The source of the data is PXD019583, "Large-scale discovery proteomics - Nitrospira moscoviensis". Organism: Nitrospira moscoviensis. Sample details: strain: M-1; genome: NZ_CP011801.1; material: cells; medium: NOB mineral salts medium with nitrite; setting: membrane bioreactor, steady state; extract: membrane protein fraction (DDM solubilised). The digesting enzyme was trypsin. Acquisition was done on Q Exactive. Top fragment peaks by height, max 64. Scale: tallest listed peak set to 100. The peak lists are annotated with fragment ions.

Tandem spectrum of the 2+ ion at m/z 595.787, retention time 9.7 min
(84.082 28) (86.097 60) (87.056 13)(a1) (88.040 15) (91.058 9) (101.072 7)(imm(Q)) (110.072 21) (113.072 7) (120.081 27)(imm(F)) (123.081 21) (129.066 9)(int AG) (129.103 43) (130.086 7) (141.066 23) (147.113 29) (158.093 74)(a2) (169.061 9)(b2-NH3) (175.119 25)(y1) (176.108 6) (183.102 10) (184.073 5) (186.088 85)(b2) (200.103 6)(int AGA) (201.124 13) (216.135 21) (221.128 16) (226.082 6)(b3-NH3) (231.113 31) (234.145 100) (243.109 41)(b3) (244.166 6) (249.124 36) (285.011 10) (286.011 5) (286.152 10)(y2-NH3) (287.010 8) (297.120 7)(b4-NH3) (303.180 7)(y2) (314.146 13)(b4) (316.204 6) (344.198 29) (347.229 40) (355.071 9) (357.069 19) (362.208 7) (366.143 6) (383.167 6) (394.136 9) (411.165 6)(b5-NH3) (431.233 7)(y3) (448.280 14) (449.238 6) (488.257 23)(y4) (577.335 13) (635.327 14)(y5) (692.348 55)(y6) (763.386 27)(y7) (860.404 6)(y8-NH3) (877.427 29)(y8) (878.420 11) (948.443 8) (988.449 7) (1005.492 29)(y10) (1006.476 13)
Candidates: {"NAGANAGFGQQR": "99%"}
Formula: C48H75N19O17; Intensity explained: 42%; Specificity: one end was not made by the enzyme